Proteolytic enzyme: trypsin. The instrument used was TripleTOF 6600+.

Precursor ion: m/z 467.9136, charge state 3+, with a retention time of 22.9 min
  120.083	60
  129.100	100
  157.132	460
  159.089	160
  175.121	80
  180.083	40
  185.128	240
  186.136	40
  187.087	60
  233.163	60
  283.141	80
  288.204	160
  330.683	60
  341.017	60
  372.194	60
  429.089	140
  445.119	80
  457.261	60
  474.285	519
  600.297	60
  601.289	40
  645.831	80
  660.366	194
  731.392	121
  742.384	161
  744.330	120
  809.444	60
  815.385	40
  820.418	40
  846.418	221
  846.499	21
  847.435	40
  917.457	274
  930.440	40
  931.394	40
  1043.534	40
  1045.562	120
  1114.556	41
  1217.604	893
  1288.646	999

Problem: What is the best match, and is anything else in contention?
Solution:
  LAGDKADAWWLR (99%)

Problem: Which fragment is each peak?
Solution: 157.13 a2; 159.09 Imm-W; 175.12 y1; 185.13 b2; 288.20 y2; 330.68 y4^2; 457.26 y3-NH3; 474.29 y3; 600.30 y10-H2O^2; 660.37 y4; 731.39 y5; 742.38 b8; 846.42 y6; 917.46 y7; 1045.56 y8; 1217.60 y10; 1288.65 y11

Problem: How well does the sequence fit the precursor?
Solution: The calculated m/z equals 467.9140; accordingly, the error equals -0.8 ppm.

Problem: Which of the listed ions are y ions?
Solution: y1, y2, y3, y4, y5, y6, y7, y8, y10 and y11.

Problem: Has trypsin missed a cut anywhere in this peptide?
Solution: No cut occurred after K5, so the count is 1.